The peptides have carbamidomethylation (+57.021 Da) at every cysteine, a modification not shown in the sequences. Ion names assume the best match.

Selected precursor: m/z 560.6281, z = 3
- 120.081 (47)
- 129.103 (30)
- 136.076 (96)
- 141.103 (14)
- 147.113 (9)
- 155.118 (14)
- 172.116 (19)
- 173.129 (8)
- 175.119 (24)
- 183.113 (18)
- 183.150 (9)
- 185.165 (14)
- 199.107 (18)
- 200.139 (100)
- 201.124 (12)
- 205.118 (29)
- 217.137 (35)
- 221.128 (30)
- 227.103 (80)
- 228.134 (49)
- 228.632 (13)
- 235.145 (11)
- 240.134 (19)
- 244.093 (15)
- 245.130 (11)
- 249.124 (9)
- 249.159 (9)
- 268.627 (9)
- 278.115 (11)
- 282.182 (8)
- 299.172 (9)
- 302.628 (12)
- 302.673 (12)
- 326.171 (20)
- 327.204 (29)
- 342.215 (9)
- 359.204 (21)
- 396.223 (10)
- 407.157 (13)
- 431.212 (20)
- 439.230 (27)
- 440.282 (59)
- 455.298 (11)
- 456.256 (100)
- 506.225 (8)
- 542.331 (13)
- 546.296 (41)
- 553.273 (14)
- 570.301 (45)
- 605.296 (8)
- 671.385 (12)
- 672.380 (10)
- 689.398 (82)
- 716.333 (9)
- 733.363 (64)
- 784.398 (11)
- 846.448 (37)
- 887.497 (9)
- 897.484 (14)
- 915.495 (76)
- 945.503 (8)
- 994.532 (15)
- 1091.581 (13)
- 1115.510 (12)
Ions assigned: 147.11: y1 +K; 784.40: y7; 897.48: y8 +I; 994.53: y9 +P; 1091.58: y10 +P; 546.30: y10++; 129.10: y1-H2O; 240.13: b3-H2O
Plausible peptides:
1. GTVLSMPPIINGEHSK, more likely than not, 70%
2. none of these, less likely, 30%
Measured neutral mass: 1678.862 Da
Likely also present: NIVYDQVLYNPPSR, 3+, precursor 559.95. Ions: 175.12: y1; 228.13: b2; 327.20: b3; 359.20: y3; 456.26: y4; 570.30: y5; 605.30: b5; 733.36: y6; 846.45: y7; 945.50: b8

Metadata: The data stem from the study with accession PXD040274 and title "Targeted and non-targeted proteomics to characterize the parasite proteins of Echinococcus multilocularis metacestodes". Sample source (organism): Echinococcus multilocularis. Conditions of this sample: material: metacestode vesicle tissue; method: nanoLC C18, Q Exactive, data-dependent label-free. Enzymatic digestion was performed using trypsin. Fragmentation technique: HCD.